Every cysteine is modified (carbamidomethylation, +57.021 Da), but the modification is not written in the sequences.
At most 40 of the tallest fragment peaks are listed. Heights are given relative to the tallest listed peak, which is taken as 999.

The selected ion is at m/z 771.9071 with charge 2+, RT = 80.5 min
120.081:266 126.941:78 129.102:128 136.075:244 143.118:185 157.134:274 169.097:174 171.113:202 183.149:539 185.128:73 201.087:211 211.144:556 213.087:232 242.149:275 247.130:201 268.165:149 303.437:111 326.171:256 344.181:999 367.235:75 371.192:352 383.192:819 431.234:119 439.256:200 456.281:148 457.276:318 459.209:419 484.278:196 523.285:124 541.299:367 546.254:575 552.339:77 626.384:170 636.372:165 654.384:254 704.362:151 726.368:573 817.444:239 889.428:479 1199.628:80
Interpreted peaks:
247.130	y2 +LD
344.181	y3 +P
459.209	y4 +D
726.368	y7 +PAV
889.428	y8 +Y
171.113	b2 +GI
242.149	b3 +A
371.192	b4 +E
484.278	b5 +L
541.299	b6 +G
654.384	b7 +I
817.444	b8 +Y
1199.628	b12
326.171	y3-H2O
523.285	b6-H2O
636.372	b7-H2O
143.118	a2
456.281	a5
626.384	a7
157.134	internal IA-CO
169.097	internal PA
183.149	internal PL-CO
185.128	internal IA
201.087	internal AE
211.144	internal PL
213.087	internal DP
268.165	internal PAV
383.192	internal PAVD
136.075	Y immonium
Proposed peptides:
1. GIAELGIYPAVDPLD	very high
Backbone bonds with an ion: 10 of 14
Organism: Stylophora pistillata
Peptide ends: one end was not made by the enzyme

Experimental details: Enzyme used for proteolysis: trypsin. Fragmentation mode: HCD.